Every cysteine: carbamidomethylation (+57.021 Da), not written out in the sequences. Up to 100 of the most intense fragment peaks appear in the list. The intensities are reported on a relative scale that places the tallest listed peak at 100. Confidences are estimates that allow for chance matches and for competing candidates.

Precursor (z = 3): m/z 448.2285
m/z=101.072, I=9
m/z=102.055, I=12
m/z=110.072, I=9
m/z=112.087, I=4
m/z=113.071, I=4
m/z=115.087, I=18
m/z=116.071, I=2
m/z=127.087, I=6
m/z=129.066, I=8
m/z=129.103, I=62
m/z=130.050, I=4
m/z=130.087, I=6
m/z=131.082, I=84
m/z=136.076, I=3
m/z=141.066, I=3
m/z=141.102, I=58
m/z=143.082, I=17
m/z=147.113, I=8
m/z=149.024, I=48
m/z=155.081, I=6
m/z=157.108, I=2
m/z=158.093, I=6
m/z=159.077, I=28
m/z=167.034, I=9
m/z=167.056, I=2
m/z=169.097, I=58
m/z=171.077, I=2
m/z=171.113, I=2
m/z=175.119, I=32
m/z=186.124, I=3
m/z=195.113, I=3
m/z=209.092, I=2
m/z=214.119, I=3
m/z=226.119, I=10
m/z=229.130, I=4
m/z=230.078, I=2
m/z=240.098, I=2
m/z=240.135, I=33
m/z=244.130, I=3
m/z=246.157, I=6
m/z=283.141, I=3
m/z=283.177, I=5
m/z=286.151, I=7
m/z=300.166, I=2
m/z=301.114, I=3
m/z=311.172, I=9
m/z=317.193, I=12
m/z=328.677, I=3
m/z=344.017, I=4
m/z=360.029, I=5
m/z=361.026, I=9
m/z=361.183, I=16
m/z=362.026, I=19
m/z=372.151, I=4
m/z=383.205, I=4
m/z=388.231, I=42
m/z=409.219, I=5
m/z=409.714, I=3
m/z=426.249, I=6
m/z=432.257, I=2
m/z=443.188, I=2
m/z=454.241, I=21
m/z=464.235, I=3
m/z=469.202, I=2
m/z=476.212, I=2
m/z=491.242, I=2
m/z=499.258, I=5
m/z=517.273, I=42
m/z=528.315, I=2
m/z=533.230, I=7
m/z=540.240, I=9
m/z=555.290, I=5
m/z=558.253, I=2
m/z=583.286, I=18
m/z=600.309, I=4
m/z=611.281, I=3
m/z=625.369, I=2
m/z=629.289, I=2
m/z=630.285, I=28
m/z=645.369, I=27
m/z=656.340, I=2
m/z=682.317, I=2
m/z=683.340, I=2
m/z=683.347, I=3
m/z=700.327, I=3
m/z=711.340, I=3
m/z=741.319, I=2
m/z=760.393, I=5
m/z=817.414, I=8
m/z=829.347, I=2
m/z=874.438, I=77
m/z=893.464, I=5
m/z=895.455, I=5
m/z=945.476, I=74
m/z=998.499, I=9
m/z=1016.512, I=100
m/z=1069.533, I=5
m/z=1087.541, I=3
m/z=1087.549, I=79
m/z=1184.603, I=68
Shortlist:
* SAPAAAGGDKEAAAR (secure, 99%)
Modifications: none; Explained intensity: 71%; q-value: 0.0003; Source protein: Neurabin-2 (PPP1R9B, Q96SB3); Protein positions: 154-168; Order taken from the database: S1-A2
Peaks accounted for:
| m/z | ion |
|---|---|
| 101.072 | internal-AG-CO |
| 102.055 | immonium E |
| 112.087 | immonium R-NH3 |
| 115.087 | internal-AA-CO |
| 129.066 | internal-AG |
| 131.082 | a2 |
| 141.066 | b2-H2O |
| 141.102 | internal-AP-CO |
| 143.082 | internal-AA |
| 157.108 | y1-H2O |
| 158.093 | y1-NH3 |
| 159.077 | b2 |
| 169.097 | internal-AP |
| 175.119 | y1 |
| 214.119 | internal-AAA |
| 229.130 | y2-NH3 |
| 230.078 | internal-GGD |
| 240.135 | internal-APA |
| 244.130 | internal-DK |
| 246.157 | y2 |
| 300.166 | y3-NH3 |
| 301.114 | internal-AGGD |
| 311.172 | internal-APAA |
| 317.193 | y3 |
| 388.231 | y4 |
| 464.235 | y10-H2O++ |
| 499.258 | y5-H2O |
| 517.273 | y5 |
| 555.290 | a8 |
| 583.286 | b8 |
| 645.369 | y6 |
| 760.393 | y7 |
| 817.414 | y8 |
| 874.438 | y9 |
| 945.476 | y10 |
| 998.499 | y11-H2O |
| 1016.512 | y11 |
| 1069.533 | y12-H2O |
| 1087.549 | y12 |
| 1184.603 | y13 |

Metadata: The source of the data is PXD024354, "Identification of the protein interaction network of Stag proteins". The sample was obtained from Homo sapiens. Sample details: strain: HCT116 RAD21-mAID-mClover OsTIR1; material: chromatin-bound protein immunoprecipitate. The digest was prepared with trypsin. Spectrometer: Q Exactive. The peak lists were processed by MaxQuant, which moves fragments of known charge to their 1+ m/z.